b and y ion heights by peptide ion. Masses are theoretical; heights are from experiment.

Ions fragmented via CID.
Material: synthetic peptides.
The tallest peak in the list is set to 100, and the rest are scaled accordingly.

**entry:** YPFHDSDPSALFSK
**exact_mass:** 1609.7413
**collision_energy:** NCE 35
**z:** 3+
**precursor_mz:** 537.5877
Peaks
> 234.145 2 <y2>
> 261.123 2 <b2>
> 330.642 3 <b5^2>
> 374.158 4 <b6^2>
> 375.213 82 <y7^2>
> 381.213 7 <y3>
> 408.192 1 <b3>
> 431.672 100 <b7^2>
> 476.243 2 <y9^2>
> 480.198 5 <b8^2>
> 494.297 12 <y4>
> 523.714 8 <b9^2>
> 545.251 2 <b4>
> 559.233 6 <b10^2>
> 565.334 17 <y5>
> 602.286 6 <y11^2>
> 615.775 4 <b11^2>
> 652.366 15 <y6>
> 660.278 2 <b5>
> 675.820 14 <y12^2>
> 689.309 2 <b12^2>
> 724.346 31 <y13^2>
> 732.825 4 <b13^2>
> 747.310 2 <b6>
> 749.419 44 <y7>
> 862.337 38 <b7>
> 864.446 4 <y8>
$$$$

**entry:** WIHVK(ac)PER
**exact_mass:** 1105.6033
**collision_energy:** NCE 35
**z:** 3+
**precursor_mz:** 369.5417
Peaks
> 175.119 5 <y1>
> 201.111 9 <y3^2>
> 268.653 1 <b4^2>
> 286.164 7 <y4^2>
> 300.171 2 <b2>
> 304.162 3 <y2>
> 335.698 33 <y5^2>
> 353.705 32 <b5^2>
> 401.214 62 <y3>
> 402.232 7 <b6^2>
> 404.227 16 <y6^2>
> 437.230 6 <b3>
> 460.769 100 <y7^2>
> 466.753 1 <b7^2>
> 536.298 17 <b4>
> 571.320 4 <y4>
> 670.388 3 <y5>
> 706.404 1 <b5>
$$$$

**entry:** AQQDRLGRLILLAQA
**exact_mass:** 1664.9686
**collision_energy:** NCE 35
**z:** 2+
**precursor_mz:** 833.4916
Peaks
> 289.151 1 <y3>
> 463.252 5 <b8^2>
> 515.319 2 <y5>
> 519.794 2 <b9^2>
> 576.336 13 <b10^2>
> 599.290 6 <b5>
> 612.401 100 <y11^2>
> 632.878 13 <b11^2>
> 669.914 3 <y12^2>
> 689.420 17 <b12^2>
> 712.374 4 <b6>
> 724.938 23 <b13^2>
> 733.944 10 <y13^2>
> 741.487 2 <y7>
> 769.395 4 <b7>
> 788.968 56 <b14^2>
> 797.973 90 <y14^2>
> 897.588 3 <y8>
> 925.496 3 <b8>
> 954.609 7 <y9>
> 1067.693 9 <y10>
$$$$